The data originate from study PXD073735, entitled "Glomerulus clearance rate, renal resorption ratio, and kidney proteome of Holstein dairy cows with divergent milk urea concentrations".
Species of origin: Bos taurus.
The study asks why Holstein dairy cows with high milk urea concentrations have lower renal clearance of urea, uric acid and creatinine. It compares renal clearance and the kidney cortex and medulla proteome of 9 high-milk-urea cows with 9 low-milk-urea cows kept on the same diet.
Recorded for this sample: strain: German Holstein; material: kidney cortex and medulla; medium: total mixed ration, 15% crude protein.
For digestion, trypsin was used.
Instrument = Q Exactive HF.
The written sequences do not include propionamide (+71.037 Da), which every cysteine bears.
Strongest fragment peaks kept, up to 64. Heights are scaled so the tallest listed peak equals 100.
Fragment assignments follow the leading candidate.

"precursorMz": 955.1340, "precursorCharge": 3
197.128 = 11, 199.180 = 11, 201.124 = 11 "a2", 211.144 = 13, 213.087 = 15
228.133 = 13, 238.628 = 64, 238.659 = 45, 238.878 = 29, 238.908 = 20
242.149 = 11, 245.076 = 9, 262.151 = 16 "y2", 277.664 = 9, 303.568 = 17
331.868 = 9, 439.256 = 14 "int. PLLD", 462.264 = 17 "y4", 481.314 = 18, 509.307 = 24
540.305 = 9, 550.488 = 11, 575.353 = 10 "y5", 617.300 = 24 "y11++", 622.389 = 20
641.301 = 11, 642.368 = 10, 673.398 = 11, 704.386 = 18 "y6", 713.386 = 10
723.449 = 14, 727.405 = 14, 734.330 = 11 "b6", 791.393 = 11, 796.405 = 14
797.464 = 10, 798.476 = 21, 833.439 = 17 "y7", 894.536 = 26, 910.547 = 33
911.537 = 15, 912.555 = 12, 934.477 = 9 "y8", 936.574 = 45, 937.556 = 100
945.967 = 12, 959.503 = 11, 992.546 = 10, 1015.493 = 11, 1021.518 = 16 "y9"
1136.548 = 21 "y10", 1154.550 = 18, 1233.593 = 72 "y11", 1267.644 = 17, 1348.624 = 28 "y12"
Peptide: LDDYLNTPLLDEIDPDSTEELTVSR (90%)
Mods: none
Mass error: +5.0 ppm
Bonds covered: 11 of 24
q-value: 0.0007
From protein: Chloride intracellular channel protein 2 (CLIC2, A2VE46)
Measured neutral mass: 2862.380 Da